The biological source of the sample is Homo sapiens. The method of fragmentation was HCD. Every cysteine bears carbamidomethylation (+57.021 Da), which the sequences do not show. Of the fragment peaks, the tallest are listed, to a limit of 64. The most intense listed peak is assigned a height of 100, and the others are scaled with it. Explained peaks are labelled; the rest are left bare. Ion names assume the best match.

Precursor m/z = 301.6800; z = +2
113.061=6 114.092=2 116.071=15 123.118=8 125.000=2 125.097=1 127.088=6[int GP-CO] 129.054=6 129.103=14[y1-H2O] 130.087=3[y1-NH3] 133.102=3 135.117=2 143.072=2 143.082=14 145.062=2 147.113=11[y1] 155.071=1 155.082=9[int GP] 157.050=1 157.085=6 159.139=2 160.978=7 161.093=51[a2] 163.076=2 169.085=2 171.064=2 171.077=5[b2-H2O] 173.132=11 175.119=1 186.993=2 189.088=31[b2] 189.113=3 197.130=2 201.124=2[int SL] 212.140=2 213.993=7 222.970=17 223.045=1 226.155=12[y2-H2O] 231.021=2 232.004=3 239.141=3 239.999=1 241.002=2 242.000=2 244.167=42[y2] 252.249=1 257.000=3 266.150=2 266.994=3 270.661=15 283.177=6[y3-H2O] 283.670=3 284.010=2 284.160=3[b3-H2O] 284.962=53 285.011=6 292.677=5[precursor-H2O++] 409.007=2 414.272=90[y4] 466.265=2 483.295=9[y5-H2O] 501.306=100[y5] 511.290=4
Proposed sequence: TSLGPK
Assignment confidence: 85%
Also possible: n/a
Mods: none
Formula: C26H47N7O9
Precursor error: +3.2 ppm
Matched intensity: 62%
Observed mass: 601.345 Da